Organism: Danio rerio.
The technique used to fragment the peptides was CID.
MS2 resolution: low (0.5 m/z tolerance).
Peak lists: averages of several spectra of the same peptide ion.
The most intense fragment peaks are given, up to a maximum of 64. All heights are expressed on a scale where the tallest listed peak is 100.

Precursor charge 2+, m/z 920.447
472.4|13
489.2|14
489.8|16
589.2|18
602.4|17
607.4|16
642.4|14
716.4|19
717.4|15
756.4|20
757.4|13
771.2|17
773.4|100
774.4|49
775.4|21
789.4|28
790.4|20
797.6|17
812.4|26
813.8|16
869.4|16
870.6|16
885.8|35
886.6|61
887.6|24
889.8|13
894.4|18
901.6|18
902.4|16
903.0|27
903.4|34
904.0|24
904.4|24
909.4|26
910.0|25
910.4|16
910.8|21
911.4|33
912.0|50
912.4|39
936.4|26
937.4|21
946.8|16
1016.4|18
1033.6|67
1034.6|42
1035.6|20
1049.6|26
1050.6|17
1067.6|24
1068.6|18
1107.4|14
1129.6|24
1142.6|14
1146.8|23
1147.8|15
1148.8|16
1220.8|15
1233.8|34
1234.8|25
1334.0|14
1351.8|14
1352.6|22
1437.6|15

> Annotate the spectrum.
773.4 (y_7), 1033.6 (y_9), 886.6 (y_8), 774.4 (y_7 isotope), 1034.6 (y_9 isotope), 912.4 (prec-17^2), 1233.8 (y_11), 911.4 (prec-18^2), 789.4 (b_8-18), 1049.6 (b_10-18), 1234.8 (y_11 isotope), 887.6 (y_8 isotope), 1067.6 (b_10), 1146.8 (y_10), 716.4 (y_6), 1068.6 (b_10 isotope), 602.4 (y_5), 1050.6 (b_10-18 isotope), 607.4 (b_6), 1147.8 (y_10 isotope), 489.2 (y_4), 1351.8 (b_13)

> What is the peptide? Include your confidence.
#1 TDGEGFSLFLGNLNNNK, 99%

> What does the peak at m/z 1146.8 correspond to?
At m/z 1146.8 the ion is y_10, which denotes the last 10 residues (LFLGNLNNNK), charge 1+.